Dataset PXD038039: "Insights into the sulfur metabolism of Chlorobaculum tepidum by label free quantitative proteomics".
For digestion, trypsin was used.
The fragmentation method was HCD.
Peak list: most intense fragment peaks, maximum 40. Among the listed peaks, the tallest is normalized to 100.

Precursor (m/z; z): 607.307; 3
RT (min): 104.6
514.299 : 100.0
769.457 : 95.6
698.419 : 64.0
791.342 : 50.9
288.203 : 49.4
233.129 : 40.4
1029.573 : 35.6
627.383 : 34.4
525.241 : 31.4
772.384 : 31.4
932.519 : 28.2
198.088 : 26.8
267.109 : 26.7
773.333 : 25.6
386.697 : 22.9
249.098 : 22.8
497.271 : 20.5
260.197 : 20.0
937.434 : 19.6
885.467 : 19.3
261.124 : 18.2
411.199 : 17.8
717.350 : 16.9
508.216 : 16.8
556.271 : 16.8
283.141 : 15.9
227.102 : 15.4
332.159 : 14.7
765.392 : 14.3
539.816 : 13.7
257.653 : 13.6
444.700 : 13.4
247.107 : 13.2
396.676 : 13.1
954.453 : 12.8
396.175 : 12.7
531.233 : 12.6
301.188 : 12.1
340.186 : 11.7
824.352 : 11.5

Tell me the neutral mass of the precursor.
With 1.00728 as the proton mass, (m/z − 1.00728) × 3 = 1818.899 Da.

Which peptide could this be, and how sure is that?
EHPGQQNPYAALPELR (99%)

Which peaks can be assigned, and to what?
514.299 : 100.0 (y4)
769.457 : 95.6 (y7)
698.419 : 64.0 (y6)
791.342 : 50.9 (b7)
288.203 : 49.4 (y2)
233.129 : 40.4 (internal PY-CO)
1029.573 : 35.6 (y9)
627.383 : 34.4 (y5)
525.241 : 31.4 (internal PGQQN)
772.384 : 31.4 (?)
932.519 : 28.2 (y8)
198.088 : 26.8 (?)
267.109 : 26.7 (b2)
773.333 : 25.6 (b7-H2O)
386.697 : 22.9 (?)
249.098 : 22.8 (b2-H2O)
497.271 : 20.5 (y4-NH3)
260.197 : 20.0 (?)
937.434 : 19.6 (?)
885.467 : 19.3 (?)
261.124 : 18.2 (internal PY)
411.199 : 17.8 (internal PGQQ)
717.350 : 16.9 (?)
508.216 : 16.8 (?)
556.271 : 16.8 (?)
283.141 : 15.9 (internal PGQ)
227.102 : 15.4 (internal PE)
332.159 : 14.7 (internal PYA)
765.392 : 14.3 (?)
539.816 : 13.7 (?)
257.653 : 13.6 (y4 2+)
444.700 : 13.4 (b8 2+)
247.107 : 13.2 (?)
396.676 : 13.1 (?)
954.453 : 12.8 (?)
396.175 : 12.7 (b7 2+)
531.233 : 12.6 (b5-H2O)
301.188 : 12.1 (?)
340.186 : 11.7 (internal LPE)
824.352 : 11.5 (?)